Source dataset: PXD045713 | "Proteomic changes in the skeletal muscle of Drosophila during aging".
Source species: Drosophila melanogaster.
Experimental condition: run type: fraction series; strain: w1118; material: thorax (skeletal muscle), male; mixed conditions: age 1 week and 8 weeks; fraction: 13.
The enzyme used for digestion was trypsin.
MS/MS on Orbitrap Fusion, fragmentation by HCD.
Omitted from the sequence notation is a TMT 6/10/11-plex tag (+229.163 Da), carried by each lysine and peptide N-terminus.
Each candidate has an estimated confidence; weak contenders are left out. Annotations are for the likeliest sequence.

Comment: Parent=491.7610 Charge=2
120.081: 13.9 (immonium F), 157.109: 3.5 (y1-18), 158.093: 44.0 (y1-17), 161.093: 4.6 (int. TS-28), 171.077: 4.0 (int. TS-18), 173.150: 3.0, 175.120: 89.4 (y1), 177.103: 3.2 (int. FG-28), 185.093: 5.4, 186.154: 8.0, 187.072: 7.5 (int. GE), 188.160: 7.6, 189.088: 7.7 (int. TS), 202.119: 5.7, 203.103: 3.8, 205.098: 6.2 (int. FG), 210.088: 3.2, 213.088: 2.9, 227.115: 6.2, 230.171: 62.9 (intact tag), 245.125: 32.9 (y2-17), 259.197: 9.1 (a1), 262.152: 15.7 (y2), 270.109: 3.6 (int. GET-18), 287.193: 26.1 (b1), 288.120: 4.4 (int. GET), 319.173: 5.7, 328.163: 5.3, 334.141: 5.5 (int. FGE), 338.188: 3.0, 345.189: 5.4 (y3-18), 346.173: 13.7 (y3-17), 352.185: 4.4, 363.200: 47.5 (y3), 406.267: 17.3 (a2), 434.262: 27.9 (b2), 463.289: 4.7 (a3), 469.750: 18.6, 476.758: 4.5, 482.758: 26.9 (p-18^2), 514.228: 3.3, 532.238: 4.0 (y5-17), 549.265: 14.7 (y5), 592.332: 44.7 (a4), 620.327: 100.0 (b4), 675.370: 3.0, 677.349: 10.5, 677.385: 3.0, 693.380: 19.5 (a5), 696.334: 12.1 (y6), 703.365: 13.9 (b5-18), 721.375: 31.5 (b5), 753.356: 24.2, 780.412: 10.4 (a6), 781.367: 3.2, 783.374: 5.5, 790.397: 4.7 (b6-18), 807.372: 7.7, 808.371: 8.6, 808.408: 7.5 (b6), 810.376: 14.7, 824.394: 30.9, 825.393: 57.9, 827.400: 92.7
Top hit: GFGETSR (prob. 95%)
Modified residues: only the fixed ones | Cleavages seen: 5 of 6 | Protein match: Mitochondrial import inner membrane translocase subunit Tim21 (Dmel\CG7382, Q9VMR0) | Position in protein: 133-139 | Taxon: Drosophila melanogaster | Measured neutral mass: 981.507 Da | Order taken from the database: G3-E4